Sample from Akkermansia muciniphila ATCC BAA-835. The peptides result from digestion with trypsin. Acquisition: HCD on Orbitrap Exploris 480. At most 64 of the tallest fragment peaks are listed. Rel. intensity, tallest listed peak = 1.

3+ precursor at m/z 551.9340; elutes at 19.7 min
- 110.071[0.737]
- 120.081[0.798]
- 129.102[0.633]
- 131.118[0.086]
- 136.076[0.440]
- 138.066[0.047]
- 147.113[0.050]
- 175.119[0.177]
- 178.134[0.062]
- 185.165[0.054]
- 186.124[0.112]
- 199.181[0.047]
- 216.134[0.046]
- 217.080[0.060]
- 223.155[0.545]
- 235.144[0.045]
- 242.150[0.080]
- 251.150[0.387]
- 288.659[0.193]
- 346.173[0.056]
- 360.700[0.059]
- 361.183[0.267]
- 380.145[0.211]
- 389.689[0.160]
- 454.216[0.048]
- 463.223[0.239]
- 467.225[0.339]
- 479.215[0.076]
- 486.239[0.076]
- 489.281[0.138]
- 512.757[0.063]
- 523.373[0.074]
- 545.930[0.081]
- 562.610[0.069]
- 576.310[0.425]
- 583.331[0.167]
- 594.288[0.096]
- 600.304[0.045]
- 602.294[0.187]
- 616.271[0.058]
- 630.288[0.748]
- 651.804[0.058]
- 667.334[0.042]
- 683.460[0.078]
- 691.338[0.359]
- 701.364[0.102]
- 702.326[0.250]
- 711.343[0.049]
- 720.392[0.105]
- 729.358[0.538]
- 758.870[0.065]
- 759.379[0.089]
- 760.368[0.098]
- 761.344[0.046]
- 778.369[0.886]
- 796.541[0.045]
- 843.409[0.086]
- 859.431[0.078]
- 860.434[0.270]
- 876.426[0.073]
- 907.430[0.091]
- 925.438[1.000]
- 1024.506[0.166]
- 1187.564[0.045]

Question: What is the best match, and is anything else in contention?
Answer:
1) HITDYVFSDSKGER [99%]

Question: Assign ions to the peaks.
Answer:
| m/z | ion |
|---|---|
| 110.071 | immonium H |
| 120.081 | immonium F |
| 136.076 | immonium Y |
| 175.119 | y_1 |
| 186.124 | int(KG) |
| 216.134 | int(SK) |
| 217.080 | int(TD) |
| 223.155 | a_2 |
| 251.150 | b_2 |
| 288.659 | y_5++ |
| 346.173 | y_6++ |
| 361.183 | y_3 |
| 380.145 | int(TDY) |
| 389.689 | y_7++ |
| 454.216 | y_8-H2O++ |
| 463.223 | y_8++ |
| 467.225 | b_4 |
| 479.215 | int(TDYV) |
| 489.281 | y_4 |
| 512.757 | y_9++ |
| 545.930 | parent-H2O+++ |
| 576.310 | y_5 |
| 594.288 | y_10++ |
| 602.294 | a_5 |
| 630.288 | b_5 |
| 651.804 | y_11++ |
| 691.338 | y_6 |
| 701.364 | a_6 |
| 702.326 | y_12++ |
| 711.343 | b_6-H2O |
| 729.358 | b_6 |
| 758.870 | y_13++ |
| 759.379 | y_13++ isotope |
| 761.344 | y_7-NH3 |
| 778.369 | y_7 |
| 876.426 | b_7 |
| 907.430 | y_8-H2O |
| 925.438 | y_8 |
| 1024.506 | y_9 |
| 1187.564 | y_10 |

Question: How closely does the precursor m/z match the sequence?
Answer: Expected m/z 551.9338; deviation +0.4 ppm.